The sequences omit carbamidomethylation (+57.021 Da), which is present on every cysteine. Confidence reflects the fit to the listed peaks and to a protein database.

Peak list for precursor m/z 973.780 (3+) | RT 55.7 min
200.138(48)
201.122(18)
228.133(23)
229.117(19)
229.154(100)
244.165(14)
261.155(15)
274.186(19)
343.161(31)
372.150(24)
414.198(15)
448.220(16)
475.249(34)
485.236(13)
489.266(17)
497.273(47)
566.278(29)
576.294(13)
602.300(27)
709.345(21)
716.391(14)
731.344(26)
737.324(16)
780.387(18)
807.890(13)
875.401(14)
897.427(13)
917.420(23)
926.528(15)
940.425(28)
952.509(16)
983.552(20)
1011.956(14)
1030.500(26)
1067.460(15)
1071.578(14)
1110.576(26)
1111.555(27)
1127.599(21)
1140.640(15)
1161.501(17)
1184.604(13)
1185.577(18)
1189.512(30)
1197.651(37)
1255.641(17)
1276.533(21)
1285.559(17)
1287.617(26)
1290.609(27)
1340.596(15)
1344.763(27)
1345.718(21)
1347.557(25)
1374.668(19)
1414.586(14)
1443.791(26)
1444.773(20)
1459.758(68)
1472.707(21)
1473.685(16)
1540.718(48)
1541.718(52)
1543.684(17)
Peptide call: NIDAKPEEPHFVQEDMVCAGYVEGGK, probability 99%
Elemental formula: C126H191N33O43S2
Calculated monoisotopic mass: 2918.3215 Da
Intensity explained: 25%
Protein's organism: Homo sapiens
Measured neutral mass: 2918.318 Da
Cleavage: one end was not made by the enzyme
Order not fixed by the main ion series: N1-I2, P6-E8, P9-H10, F11-Q13, M16-V17, G20-Y21, V22-E23, G24-K26
Annotation: 261.155 is y3; 489.266 is y5; 709.345 is y7; 780.387 is y8; 940.425 is y9; 1285.559 is y12; 1414.586 is y13; 1011.956 is y18 2+; 1189.512 is y21 2+; 228.133 is b2; 343.161 is b3; 414.198 is b4; 897.427 is b8; 566.278 is b10 2+; 875.401 is b15 2+; 1067.460 is y19-H2O 2+; 200.138 is a2; 737.324 is int. PEEPHF

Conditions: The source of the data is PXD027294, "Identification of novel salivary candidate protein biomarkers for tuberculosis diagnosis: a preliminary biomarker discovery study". The sample was taken from Homo sapiens. The sample: material: saliva. Digestion was done with trypsin. The fragmentation method was HCD, and the measurements were made on Q Exactive.